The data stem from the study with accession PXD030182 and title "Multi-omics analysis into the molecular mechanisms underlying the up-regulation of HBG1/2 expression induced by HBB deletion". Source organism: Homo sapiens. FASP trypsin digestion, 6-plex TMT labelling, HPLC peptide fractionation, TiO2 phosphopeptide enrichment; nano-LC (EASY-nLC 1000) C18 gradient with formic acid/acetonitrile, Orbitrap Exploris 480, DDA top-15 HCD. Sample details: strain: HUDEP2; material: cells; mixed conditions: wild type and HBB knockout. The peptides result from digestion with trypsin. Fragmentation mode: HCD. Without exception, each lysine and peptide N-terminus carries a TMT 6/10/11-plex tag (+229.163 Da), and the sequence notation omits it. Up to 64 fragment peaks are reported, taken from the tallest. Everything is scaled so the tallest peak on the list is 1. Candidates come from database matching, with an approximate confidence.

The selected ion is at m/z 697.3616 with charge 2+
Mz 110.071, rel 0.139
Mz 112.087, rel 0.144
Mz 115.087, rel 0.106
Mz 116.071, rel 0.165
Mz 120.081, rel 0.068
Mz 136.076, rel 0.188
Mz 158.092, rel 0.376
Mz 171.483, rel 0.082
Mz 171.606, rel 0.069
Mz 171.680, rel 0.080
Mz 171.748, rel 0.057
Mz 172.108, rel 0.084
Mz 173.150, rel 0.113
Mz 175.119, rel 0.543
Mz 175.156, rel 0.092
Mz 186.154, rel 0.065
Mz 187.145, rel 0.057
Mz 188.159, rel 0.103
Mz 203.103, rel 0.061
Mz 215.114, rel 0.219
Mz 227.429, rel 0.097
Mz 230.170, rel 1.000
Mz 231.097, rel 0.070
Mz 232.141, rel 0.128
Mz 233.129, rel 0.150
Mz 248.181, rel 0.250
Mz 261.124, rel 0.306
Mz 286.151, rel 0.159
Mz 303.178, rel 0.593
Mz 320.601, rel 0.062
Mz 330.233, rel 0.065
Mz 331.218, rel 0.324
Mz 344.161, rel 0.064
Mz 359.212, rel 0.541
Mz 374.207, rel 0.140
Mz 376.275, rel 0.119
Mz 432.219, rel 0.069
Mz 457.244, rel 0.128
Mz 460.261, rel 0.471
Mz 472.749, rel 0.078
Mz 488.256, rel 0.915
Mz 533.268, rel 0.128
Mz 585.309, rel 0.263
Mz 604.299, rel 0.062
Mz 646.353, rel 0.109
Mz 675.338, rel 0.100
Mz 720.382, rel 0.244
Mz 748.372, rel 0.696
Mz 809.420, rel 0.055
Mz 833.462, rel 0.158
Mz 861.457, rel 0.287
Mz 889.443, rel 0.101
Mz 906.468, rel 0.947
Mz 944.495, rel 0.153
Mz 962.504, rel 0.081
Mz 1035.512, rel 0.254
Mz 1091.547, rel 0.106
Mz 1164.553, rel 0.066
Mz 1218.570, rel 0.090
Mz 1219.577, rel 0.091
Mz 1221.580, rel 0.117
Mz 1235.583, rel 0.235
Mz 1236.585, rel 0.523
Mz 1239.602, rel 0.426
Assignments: 175.12 [y1]; 232.14 [y2]; 303.18 [y3]; 432.22 [y4]; 533.27 [y5]; 646.35 [y6]; 809.42 [y7]; 906.47 [y8]; 1035.51 [y9]; 359.21 [b1]; 488.26 [b2]; 585.31 [b3]; 748.37 [b4]; 861.46 [b5]; 962.50 [b6]; 1091.55 [b7]; 158.09 [y1-17]; 215.11 [y2-17]; 286.15 [y3-17]; 889.44 [y8-17]; 944.50 [b6-18]; 331.22 [a1]; 460.26 [a2]; 720.38 [a4]; 833.46 [a5]; 203.10 [internal TE-28]; 231.10 [internal TE]; 233.13 [internal PY-28]; 261.12 [internal PY]; 374.21 [internal PYL]; 604.30 [internal PYLTE]; 675.34 [internal PYLTEA]; 112.09 [Imm-R-17]; 136.08 [Imm-Y]; 230.17 [tag ion]
Putative peptide: EEPYLTEAGR - 0.99
PTMs: only the fixed ones; Formula: C58[13C]4H97N14[15N]O21; Calculated monoisotopic mass: 1392.7088 Da; Precursor error: -0.1 ppm; Cleavages seen: 9 of 9; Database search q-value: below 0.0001; Protein match: Gamma-tubulin complex component 6 (TUBGCP6, Q96RT7); Protein's organism: Homo sapiens; Observed mass: 1392.709 Da; Residues the ladder does not order: none